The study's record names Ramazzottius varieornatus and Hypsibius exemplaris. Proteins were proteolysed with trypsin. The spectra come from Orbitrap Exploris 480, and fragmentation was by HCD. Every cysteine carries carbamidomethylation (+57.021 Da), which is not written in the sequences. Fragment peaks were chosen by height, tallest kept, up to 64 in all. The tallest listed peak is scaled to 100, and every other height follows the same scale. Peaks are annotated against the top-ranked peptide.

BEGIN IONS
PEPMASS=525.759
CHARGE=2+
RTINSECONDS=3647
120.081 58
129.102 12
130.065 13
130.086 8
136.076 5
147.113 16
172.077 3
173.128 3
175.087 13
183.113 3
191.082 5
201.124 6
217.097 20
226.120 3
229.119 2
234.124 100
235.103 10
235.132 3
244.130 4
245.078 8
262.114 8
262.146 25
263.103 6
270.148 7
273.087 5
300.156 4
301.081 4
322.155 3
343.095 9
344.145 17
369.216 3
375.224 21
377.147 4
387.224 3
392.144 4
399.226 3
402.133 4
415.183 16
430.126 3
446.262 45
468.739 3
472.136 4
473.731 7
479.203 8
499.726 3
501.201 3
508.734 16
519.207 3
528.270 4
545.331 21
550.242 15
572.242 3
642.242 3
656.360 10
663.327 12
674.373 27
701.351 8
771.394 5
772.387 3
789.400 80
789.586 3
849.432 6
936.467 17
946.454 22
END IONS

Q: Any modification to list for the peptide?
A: No, none to report.

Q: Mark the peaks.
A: y1 147.113, y3 375.224, y4 446.262, y5 545.331, y6 674.373, y7 789.400, y8 936.467, y8++ 468.739, b3 377.147, y1-H2O 129.102, y1-NH3 130.086, y2-H2O 244.130, y6-H2O 656.360, y7-H2O 771.394, a2 234.124, EV-CO internal 201.124, EV internal 229.119, DE internal 245.078, FD internal 263.103, EVA internal 300.156, DEV internal 344.145, FDE internal 392.144, VALD internal 399.226, DEVA internal 415.183, imm(F) 120.081

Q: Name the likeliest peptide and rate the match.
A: NFDEVALDK
Chance of being right: 99%

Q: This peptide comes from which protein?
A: Protein disulfide-isomerase (BV898_18808, A0A9X6NJJ5, Hypsibius exemplaris), residues 371 to 379.